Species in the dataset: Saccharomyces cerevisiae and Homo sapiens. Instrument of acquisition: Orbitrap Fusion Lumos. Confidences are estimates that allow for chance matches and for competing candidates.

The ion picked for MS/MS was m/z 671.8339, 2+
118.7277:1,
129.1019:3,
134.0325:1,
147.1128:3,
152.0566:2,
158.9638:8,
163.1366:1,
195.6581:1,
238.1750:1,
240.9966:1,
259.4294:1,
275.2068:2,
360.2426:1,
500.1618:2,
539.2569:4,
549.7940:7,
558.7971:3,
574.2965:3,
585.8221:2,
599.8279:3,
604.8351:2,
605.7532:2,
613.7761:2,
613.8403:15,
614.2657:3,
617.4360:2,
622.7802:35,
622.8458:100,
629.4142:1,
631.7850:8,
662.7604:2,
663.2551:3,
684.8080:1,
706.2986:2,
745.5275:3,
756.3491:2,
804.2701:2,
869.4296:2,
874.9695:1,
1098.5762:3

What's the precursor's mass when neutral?
It comes to 1341.653 Da, via (m/z − 1.00728) × 2.

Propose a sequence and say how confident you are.
1. GS[+79.9663]EEDKKLTKK (prob. 98%)

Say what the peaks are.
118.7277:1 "n/a",
129.1019:3 "y1-H2O",
134.0325:1 "n/a",
147.1128:3 "y1",
152.0566:2 "n/a",
158.9638:8 "n/a",
163.1366:1 "n/a",
195.6581:1 "n/a",
238.1750:1 "n/a",
240.9966:1 "n/a",
259.4294:1 "n/a",
275.2068:2 "y2",
360.2426:1 "n/a",
500.1618:2 "b5-H3PO4",
539.2569:4 "n/a",
549.7940:7 "b10-H3PO4^2",
558.7971:3 "n/a",
574.2965:3 "n/a",
585.8221:2 "n/a",
599.8279:3 "n/a",
604.8351:2 "n/a",
605.7532:2 "n/a",
613.7761:2 "n/a",
613.8403:15 "n/a",
614.2657:3 "n/a",
617.4360:2 "y5",
622.7802:35 "n/a",
622.8458:100 "prec-H3PO4^2",
629.4142:1 "n/a",
631.7850:8 "n/a",
662.7604:2 "n/a",
663.2551:3 "n/a",
684.8080:1 "n/a",
706.2986:2 "n/a",
745.5275:3 "y6",
756.3491:2 "b7-H3PO4",
804.2701:2 "n/a",
869.4296:2 "b8-H3PO4",
874.9695:1 "n/a",
1098.5762:3 "b10-H3PO4"